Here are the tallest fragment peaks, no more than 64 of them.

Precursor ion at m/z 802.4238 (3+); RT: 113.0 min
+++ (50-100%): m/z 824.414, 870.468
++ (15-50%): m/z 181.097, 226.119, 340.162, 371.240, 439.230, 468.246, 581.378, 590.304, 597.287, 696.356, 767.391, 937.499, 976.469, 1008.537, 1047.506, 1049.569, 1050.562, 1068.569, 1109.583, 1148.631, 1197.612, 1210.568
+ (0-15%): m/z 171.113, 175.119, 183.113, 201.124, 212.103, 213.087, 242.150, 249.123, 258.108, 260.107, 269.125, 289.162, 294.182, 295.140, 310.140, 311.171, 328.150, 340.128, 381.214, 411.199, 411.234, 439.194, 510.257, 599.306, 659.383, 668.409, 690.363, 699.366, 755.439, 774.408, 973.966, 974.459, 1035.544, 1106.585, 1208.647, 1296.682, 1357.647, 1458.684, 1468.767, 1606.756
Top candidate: RLTPLSSDPTEVTAIGAVESSFK [99%]
Mods: none
Chemical formula: C105H173N27O37
Theoretical neutral mass: 2404.2486 Da
Precursor error: +0.4 ppm
Bond coverage: 17 of 22
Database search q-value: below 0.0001
Protein match: Pyruvate kinase (pklr, A0A8C4E580)
Order taken from the database: R1-T3, P4-L5, P9-T10, F22-K23
What each peak is: 294.18 is y2 | 381.21 is y3 | 468.25 is y4 | 597.29 is y5 | 696.36 is y6 | 767.39 is y7 | 824.41 is y8 | 937.50 is y9 | 1008.54 is y10 | 1109.58 is y11 | 1208.65 is y12 | 371.24 is b3 | 581.38 is b5 | 668.41 is b6 | 755.44 is b7 | 870.47 is b8 | 1068.57 is b10 | 1197.61 is b11 | 599.31 is b11^2 | 1296.68 is b12 | 699.37 is b13^2 | 1468.77 is b14 | 1050.56 is b10-H2O | 590.30 is b11-H2O^2 | 690.36 is b13-H2O^2 | 171.11 is internal IG | 183.11 is internal LS-H2O | 201.12 is internal LS | 213.09 is internal DP | 242.15 is internal AIG | 310.14 is internal PTE-H2O | 328.15 is internal PTE

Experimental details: organism=Dicentrarchus labrax. Sample conditions: material: liver; time: 85 days of feeding. Digestion enzyme: trypsin. MS instrument: Q Exactive.